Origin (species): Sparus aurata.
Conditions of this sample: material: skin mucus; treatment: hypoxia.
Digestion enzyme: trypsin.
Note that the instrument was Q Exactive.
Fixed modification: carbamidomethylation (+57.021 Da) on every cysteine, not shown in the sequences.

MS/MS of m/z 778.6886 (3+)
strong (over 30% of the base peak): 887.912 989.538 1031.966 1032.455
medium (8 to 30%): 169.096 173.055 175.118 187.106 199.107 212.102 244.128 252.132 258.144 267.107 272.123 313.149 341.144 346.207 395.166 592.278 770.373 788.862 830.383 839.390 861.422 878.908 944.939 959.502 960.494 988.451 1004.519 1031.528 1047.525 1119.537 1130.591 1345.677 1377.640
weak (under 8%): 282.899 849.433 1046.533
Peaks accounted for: 346.207 [y3+ +AQK], 1004.519 [y8+], 1119.537 [y9+ +D], 788.862 [y13++], 839.390 [y14++ +T], 887.912 [y15++ +P], 944.939 [y16++ +N], 988.451 [y17++ +S], 1031.966 [y18++ +S], 173.055 [b2+ +DG], 272.123 [b3+ +V], 258.144 [y2-NH3+], 830.383 [y14-H2O++], 878.908 [y15-H2O++], 341.144 [b4-H2O+], 244.128 [a3+], 169.096 [internal-VS-H2O], 187.106 [internal-VS], 199.107 [internal-PT], 212.102 [internal-NP], 313.149 [internal-NPT]
Suggested sequence: DGVSSNPTAEEQDLMREEAQK
Probability correct: 0.99
Molecular formula: C93H152N28O40S
Cleavages seen: 10 of 20
Neutral mass: 2333.044 Da